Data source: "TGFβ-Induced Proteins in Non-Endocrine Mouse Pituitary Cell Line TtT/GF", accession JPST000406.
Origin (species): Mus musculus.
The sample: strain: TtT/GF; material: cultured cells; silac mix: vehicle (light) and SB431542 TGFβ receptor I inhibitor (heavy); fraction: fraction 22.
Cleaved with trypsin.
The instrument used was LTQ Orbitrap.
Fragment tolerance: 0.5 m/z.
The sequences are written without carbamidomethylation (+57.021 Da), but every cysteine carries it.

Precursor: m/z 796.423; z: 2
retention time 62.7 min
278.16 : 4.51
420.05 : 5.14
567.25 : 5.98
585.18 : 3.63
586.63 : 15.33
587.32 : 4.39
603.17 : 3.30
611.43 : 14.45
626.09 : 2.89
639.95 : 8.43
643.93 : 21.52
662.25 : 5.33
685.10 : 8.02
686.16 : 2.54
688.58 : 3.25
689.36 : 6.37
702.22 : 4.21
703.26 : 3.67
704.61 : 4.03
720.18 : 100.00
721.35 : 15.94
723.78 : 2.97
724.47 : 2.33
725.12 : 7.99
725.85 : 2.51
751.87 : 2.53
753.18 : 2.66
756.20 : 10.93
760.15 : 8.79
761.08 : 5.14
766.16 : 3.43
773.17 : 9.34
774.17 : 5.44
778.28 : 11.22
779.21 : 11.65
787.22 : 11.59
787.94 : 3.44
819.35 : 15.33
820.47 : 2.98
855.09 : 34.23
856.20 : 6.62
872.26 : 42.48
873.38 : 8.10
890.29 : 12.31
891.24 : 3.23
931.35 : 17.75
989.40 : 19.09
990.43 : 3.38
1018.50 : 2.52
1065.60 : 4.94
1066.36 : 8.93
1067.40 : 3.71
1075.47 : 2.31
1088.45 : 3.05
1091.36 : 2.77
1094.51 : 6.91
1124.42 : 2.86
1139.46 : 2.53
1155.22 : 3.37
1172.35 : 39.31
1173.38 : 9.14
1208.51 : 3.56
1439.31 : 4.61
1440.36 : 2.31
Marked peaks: 720.18 = y6+; 819.35 = y7+ +V; 890.29 = y8+ +A; 1018.50 = y9+ +Q; 1075.47 = y10+ +G; 1172.35 = y11+ +P; 586.63 = y11++; 643.93 = y12++ +N; 773.17 = b8+; 872.26 = b9+ +V; 685.10 = b7-NH3+; 756.20 = b8-NH3+; 787.22 = precursor-H2O++; 686.16 = b7-NH3+ isotope; 721.35 = y6+ isotope; 774.17 = b8+ isotope; 820.47 = y7+ isotope; 873.38 = b9+ isotope; 891.24 = y8+ isotope; 1173.38 = y11+ isotope
Proposed peptides:
- AAYNPGQAVPWNAVK(+6), almost certain, 99%
PTMs: a heavy SILAC label on K15 | Chemical formula: C67[13C]6H108N20O20 | Theoretical neutral mass: 1590.8250 Da | Intensity explained: 55% | Cleavages seen: 7 of 14 | Protein: Cell cycle and apoptosis regulator protein 2 (Ccar2, Q8VDP4) | Protein positions: 98-112 | Organism: Mus musculus | Precursor neutral mass: 1590.831 Da